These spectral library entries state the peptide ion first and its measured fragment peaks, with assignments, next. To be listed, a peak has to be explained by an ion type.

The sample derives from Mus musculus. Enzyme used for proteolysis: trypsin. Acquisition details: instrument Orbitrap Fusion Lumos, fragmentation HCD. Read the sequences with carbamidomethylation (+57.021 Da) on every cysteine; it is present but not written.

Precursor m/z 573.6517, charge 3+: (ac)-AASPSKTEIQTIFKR
120.081 46 <immonium F>;
175.119 38 <y1>;
185.092 79 <b2>;
282.183 16 <y4^2>;
450.283 34 <y3>;
512.295 22 <y13^3>;
563.368 40 <y4>;
567.655 31 <prec-H2O^3>;
632.382 31 <y10^2>;
664.419 60 <y5>;
675.889 21 <y11^2>;
724.415 100 <y12^2>;
767.932 39 <y13^2>;
792.481 39 <y6>;
803.448 45 <y14^2>;
814.397 31 <b8>
Reliability: firm, 99%

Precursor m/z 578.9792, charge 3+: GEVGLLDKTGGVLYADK
129.103 41 <y1-H2O>;
130.086 8 <y1-NH3>;
136.075 13 <immonium Y>;
147.114 27 <y1>;
159.077 41 <a2>;
187.071 65 <b2>;
244.129 14 <y2-H2O>;
262.141 12 <y2>;
286.140 10 <b3>;
333.177 24 <y3>;
343.162 8 <b4>;
496.236 27 <y4>;
526.295 11 <y10^2>;
583.806 22 <y11^2>;
609.318 24 <y5>;
640.350 40 <y12^2>;
696.885 29 <y13^2>;
725.402 100 <y14^2>;
766.425 9 <y15-NH3^2>;
774.937 49 <y15^2>;
822.437 40 <y8>;
923.490 45 <y9>;
1051.565 9 <y10>;
1166.600 18 <y11>;
1279.689 14 <y12>
Reliability: firm, 99%